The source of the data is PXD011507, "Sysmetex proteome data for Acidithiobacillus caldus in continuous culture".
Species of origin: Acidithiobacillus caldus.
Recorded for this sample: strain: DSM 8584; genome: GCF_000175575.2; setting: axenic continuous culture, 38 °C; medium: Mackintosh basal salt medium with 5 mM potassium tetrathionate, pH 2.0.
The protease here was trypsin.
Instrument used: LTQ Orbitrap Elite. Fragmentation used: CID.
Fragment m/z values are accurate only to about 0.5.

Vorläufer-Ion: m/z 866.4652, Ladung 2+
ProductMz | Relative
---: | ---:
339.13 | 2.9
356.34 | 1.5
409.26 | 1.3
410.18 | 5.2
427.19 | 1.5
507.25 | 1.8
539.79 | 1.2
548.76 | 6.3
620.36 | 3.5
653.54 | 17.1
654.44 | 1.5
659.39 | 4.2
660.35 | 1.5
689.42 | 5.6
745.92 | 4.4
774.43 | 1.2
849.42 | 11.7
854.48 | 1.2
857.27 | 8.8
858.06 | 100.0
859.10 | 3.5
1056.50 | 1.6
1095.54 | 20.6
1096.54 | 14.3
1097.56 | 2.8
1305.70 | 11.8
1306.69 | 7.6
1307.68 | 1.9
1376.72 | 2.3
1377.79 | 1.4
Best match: QNLAPLPHSDATIAGAR
Match probability: 90%
Close rivals: -
Error: +5.5 ppm | Intensity explained: 46% | Protein match: Transketolase (BAE27_14770, A0A1E7YWH2) | Taxon: Acidithiobacillus caldus
What each peak is: b3-NH3 339.13, b4-H2O 409.26, b4-NH3 410.18, b4 427.19, b5-NH3 507.25, y11^2+ 548.76, b6-NH3 620.36, y13^2+ 653.54, y7 659.39, y7 13C 660.35, b8-NH3 854.48, prec-H2O^2+ 857.27, b10-NH3 1056.50, y11 1095.54, y11 13C 1096.54, y13 1305.70, y13 13C 1306.69, y14 1376.72, y14 13C 1377.79